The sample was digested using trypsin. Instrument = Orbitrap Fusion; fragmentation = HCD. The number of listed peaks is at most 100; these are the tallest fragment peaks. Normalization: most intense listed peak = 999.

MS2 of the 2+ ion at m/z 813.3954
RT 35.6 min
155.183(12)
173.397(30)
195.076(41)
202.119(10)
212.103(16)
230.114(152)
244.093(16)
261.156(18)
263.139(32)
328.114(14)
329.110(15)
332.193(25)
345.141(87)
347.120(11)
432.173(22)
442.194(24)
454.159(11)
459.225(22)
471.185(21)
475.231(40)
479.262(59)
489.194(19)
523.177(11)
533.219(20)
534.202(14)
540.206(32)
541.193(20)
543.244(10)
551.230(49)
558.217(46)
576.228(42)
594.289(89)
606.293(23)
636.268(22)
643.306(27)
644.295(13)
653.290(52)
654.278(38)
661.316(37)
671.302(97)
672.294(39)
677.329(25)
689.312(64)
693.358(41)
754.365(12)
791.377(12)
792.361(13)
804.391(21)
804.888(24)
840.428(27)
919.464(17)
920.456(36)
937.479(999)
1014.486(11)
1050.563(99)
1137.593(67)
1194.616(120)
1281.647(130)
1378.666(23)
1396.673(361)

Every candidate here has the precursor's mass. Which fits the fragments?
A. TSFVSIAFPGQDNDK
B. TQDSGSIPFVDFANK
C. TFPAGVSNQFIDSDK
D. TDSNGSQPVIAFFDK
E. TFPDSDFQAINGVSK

Pick B, TQDSGSIPFVDFANK.

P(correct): 99%
Fragment ions: 261.156 -> y2 | 332.193 -> y3 | 479.262 -> y4 | 594.289 -> y5 | 693.358 -> y6 | 840.428 -> y7 | 937.479 -> y8 | 1050.563 -> y9 | 1137.593 -> y10 | 1194.616 -> y11 | 1281.647 -> y12 | 1396.673 -> y13 | 230.114 -> b2 | 345.141 -> b3 | 432.173 -> b4 | 489.194 -> b5 | 576.228 -> b6 | 689.312 -> b7 | 919.464 -> y8-H2O | 920.456 -> y8-NH3 | 1378.666 -> y13-H2O | 754.365 -> y14-NH3++ | 212.103 -> b2-H2O | 328.114 -> b3-NH3 | 471.185 -> b5-H2O | 558.217 -> b6-H2O | 671.302 -> b7-H2O | 1014.486 -> b10-H2O | 202.119 -> a2 | 661.316 -> a7 | 804.391 -> precursor-H2O++ | 804.888 -> precursor-NH3++ | 244.093 -> internal-QD | 347.120 -> internal-DSGS | 459.225 -> internal-PFVD | 606.293 -> internal-PFVDF | 677.329 -> internal-PFVDFA